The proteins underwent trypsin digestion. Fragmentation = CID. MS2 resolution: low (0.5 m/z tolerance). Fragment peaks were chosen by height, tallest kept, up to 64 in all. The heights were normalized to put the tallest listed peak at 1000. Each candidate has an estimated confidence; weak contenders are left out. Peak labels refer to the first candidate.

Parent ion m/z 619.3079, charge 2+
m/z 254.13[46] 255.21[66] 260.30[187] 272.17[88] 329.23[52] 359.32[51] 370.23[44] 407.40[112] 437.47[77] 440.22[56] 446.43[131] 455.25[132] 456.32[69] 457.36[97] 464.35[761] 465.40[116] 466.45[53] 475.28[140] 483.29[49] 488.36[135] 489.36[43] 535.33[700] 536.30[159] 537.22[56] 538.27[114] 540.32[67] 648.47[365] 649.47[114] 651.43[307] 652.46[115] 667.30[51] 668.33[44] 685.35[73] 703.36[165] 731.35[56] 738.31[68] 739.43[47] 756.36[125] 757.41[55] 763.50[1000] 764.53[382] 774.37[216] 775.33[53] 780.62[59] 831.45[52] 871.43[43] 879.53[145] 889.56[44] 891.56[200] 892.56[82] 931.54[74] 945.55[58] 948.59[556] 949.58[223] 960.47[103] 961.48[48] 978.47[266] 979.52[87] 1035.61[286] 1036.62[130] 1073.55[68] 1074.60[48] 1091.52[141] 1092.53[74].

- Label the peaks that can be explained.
  y2 +LK	260.30
y3 +F	407.40
y4 +G	464.35
y5 +A	535.33
y6 +L	648.47
y7 +D	763.50
y8 +Q	891.56
y9 +G	948.59
y10 +S	1035.61
b5	475.28
b7 +DL	703.36
b8 +A	774.37
b9 +G	831.45
b10 +F	978.47
b11 +L	1091.52
y9-NH3	931.54
b3-H2O	272.17
b4-H2O	329.23
b5-H2O	457.36
b7-H2O	685.35
b8-H2O	756.36
b10-H2O	960.47
b11-H2O	1073.55
y8 2+ or y4-H2O	446.43
y4 13C	465.40
y5 13C	536.30
y6 13C	649.47
y7 13C	764.53
b8 13C	775.33
y8 13C	892.56
y9 13C	949.58
b10 13C	979.52
y10 13C	1036.62
b11 13C	1092.53

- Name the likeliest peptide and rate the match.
  DSSGQDLAGFLK (confidence 99%)

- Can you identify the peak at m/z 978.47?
  The peak at m/z 978.47 belongs to b10, i.e. the first 10 residues (DSSGQDLAGF), charge 1+.

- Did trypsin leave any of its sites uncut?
  No, none.